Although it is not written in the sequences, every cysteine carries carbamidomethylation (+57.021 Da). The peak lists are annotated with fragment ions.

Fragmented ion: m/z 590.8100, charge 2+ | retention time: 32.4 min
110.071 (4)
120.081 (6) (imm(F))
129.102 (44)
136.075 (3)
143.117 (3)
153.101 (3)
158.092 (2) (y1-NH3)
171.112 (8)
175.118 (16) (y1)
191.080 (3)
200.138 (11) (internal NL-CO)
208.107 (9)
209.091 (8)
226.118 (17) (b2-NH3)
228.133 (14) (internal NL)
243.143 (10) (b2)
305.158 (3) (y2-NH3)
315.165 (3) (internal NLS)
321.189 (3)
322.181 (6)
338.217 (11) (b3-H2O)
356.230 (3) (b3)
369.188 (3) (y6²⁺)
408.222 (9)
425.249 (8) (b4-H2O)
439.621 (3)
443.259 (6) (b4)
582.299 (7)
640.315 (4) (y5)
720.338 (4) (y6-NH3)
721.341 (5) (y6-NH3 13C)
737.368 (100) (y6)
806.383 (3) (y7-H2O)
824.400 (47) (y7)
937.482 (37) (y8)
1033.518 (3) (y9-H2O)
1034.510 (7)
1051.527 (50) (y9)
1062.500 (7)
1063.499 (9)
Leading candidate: KNLSPGFNFR isolated at M+1
Estimated confidence: 90%
Competing matches: -
Formula: C54H82N16O14
Calculated monoisotopic mass: 1178.6196 Da
Backbone bonds with an ion: 6 of 9
Species: Homo sapiens
Neutral mass: 1179.605 Da (M+1 peak)
Order taken from the database: G6-F9

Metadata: Taxon: Homo sapiens. The peptide ions were fragmented by HCD.